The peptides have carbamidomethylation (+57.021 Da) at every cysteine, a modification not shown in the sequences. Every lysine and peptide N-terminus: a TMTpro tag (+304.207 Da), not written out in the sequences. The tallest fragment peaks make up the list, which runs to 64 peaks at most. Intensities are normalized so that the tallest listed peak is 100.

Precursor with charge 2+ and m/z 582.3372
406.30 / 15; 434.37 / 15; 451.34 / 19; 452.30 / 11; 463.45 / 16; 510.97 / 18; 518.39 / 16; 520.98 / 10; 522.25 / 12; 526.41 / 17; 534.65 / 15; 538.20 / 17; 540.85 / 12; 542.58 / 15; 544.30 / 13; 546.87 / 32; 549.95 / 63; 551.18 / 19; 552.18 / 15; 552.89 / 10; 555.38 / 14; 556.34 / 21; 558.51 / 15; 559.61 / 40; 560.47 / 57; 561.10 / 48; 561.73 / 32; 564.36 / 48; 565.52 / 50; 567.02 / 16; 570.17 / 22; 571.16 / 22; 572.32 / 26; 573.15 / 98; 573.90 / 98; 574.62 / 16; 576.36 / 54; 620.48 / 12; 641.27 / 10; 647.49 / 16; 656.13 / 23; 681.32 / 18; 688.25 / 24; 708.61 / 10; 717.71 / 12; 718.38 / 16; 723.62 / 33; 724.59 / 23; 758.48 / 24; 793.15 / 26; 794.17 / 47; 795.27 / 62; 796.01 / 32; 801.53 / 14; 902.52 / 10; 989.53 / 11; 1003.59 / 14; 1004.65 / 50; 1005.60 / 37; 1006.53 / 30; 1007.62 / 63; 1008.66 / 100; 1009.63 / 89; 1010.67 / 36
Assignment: TGPQLTSR
Confidence: almost certain
Alternatives: none
PTMs: only the fixed ones; Monoisotopic mass: 1162.6631 Da; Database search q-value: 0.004; Protein: Protein DENND6A (DENND6A, Q8IWF6); Position in protein: 489-496; Species: Homo sapiens; Residues the ladder does not order: none
Explained peaks: 573.15 precursor-H2O^2+, 560.47 b(3), 688.25 b(4), 758.48 y(7), 463.45 b(2), 406.30 b(1), 801.53 b(5), 989.53 b(7), 902.52 b(6)

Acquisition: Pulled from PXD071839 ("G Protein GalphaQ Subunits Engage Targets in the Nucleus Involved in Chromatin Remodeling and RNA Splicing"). Sample origin: Homo sapiens. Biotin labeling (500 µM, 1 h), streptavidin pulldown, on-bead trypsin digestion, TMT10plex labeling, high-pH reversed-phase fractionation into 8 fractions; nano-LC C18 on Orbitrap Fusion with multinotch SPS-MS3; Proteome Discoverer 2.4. Conditions of this sample: strain: HEK293A; material: cells; extract: streptavidin pulldown of biotinylated proteins; multiplexed conditions: Galphaq(Q209L)-TurboID, Galphaq(wild type)-TurboID, TurboID-CaaX control. The protein sample was treated with trypsin for digestion. Instrument: Orbitrap Fusion; fragmentation: CID. Fragment m/z values are accurate only to about 0.5.